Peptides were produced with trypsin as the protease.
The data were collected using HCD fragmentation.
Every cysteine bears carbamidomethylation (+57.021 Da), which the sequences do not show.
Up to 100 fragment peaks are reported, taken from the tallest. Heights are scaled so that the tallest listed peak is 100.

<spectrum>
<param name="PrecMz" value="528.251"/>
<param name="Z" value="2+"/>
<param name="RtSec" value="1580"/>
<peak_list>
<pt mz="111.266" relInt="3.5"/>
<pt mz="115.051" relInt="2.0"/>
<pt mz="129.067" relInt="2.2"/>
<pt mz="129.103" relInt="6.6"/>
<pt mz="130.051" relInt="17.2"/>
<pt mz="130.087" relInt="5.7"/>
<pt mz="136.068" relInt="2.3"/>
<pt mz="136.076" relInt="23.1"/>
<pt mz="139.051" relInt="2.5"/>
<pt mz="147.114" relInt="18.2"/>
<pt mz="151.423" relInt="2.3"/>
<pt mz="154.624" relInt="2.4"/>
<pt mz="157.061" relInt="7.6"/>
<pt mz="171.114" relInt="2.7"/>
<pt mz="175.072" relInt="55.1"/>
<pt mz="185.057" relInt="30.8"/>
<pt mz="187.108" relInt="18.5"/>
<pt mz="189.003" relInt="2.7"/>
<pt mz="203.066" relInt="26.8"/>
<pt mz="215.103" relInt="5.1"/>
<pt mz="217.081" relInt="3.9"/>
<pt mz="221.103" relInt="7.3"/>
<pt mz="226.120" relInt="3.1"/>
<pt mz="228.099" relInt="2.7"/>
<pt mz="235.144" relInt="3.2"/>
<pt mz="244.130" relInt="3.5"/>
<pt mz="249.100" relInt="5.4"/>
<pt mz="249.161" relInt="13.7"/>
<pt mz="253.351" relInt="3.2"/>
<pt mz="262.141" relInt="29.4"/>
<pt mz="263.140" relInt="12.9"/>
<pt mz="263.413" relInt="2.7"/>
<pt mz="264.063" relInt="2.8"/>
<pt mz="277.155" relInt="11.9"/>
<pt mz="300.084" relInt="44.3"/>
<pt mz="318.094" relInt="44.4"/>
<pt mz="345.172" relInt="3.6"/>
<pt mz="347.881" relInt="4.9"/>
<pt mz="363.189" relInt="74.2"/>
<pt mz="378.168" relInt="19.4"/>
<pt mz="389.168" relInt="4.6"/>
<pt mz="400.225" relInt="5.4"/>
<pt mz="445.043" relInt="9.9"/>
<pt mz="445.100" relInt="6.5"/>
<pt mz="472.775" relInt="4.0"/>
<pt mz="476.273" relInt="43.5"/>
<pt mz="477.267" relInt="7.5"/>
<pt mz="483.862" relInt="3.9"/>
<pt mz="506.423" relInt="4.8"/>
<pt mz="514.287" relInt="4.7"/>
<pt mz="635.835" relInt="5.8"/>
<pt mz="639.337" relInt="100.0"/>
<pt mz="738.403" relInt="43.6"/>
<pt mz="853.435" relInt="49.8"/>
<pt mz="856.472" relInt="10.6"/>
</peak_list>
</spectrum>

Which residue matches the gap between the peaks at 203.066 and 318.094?
Observed difference: 115.028. Matching residue: aspartate (D). Residue mass: 115.027.

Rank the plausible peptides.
{"DSDVYITDK": "confident, 99%"}

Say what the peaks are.
129.103 [y1-18], 130.087 [y1-17], 136.076 [Imm-Y], 147.114 [y1], 175.072 [a2], 185.057 [b2-18], 187.108 [DV-28 internal], 203.066 [b2], 215.103 [DV internal], 217.081 [TD internal], 235.144 [VY-28 internal], 244.130 [y2-18], 249.161 [YI-28 internal], 262.141 [y2], 263.140 [VY internal], 277.155 [YI internal], 300.084 [b3-18], 318.094 [b3], 363.189 [y3], 378.168 [DVY internal], 476.273 [y4], 639.337 [y5], 738.403 [y6], 853.435 [y7]

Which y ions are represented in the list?
y1, y2, y3, y4, y5, y6 and y7.

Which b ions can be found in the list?
b2 and b3.

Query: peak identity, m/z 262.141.
m/z 262.141 is due to y2, that is, the last 2 residues (DK), charge 1+.

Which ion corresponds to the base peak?
Identity of m/z 639.337: y5 - the last 5 residues (YITDK), charge 1+.